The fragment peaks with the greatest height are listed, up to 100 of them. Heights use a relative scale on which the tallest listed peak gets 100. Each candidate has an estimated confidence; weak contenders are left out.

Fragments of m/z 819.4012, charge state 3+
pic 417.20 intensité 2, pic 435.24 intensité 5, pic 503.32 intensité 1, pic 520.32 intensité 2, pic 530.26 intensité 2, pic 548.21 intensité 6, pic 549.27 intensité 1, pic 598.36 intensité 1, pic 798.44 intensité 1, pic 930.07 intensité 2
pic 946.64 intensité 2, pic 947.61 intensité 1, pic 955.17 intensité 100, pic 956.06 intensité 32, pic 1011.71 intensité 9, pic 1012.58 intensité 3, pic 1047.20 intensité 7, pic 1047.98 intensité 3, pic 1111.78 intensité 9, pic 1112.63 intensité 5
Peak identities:
mz,ion
598.36,y4
798.44,y6 +SI
955.17,y15^2
1011.71,y16^2 +I
1047.20,y17^2 +A
1111.78,y18^2 +E
435.24,b4
548.21,b5 +I
417.20,b4-18
530.26,b5-18
520.32,a5
549.27,b5+i
Potential peptides:
- SFEAIPYQNHNDIESIFYLR, 90%
PTMs: none
Mass error: +0.4 ppm
Explained intensity: 75%
Bond coverage: 6 of 19
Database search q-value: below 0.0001

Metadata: Organisms in this study: Bathymodiolus thermophilus and Bathymodiolus azoricus. Sample conditions: material: gill tissue. The peptides come from proteins digested with trypsin. Fragment m/z values are accurate only to about 0.5.